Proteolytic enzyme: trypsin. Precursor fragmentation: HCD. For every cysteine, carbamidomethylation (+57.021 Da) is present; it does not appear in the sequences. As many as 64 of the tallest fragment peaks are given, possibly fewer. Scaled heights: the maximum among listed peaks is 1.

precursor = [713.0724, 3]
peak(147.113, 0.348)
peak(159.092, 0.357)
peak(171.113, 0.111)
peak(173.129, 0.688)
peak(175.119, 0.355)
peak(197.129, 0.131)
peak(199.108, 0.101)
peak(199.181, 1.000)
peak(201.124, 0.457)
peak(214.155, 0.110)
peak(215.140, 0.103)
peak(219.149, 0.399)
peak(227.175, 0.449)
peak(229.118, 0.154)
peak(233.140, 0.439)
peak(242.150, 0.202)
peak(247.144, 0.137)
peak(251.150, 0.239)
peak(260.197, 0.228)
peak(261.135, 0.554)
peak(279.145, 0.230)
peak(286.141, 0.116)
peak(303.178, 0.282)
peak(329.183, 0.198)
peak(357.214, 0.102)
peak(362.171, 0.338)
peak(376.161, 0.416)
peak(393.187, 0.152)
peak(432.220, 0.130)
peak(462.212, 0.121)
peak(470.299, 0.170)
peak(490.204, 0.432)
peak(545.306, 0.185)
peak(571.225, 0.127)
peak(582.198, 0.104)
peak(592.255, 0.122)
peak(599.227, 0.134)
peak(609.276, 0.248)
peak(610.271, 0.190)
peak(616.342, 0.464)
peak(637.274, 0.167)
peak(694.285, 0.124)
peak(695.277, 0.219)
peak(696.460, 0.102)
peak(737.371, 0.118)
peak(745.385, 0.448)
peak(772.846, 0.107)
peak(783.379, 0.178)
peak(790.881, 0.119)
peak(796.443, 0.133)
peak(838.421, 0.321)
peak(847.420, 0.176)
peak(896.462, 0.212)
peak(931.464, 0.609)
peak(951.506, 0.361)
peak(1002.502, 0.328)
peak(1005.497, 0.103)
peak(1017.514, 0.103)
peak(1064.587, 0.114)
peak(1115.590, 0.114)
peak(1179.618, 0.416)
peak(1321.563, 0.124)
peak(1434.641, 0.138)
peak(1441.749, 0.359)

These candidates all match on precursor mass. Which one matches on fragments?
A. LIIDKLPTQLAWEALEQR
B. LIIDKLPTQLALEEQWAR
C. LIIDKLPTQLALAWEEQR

Answer A: LIIDKLPTQLAWEALEQR.

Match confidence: 99%
Fragment assignments: {"199.18": "a2", "931.46": "y7", "616.34": "y5", "227.18": "b2", "745.39": "y6", "1441.75": "y12", "159.09": "Imm-W", "175.12": "y1", "1002.50": "y8", "303.18": "y2", "545.31": "y4", "470.30": "IIDK internal", "432.22": "y3", "1115.59": "y9", "696.46": "b6", "357.21": "IDK internal"}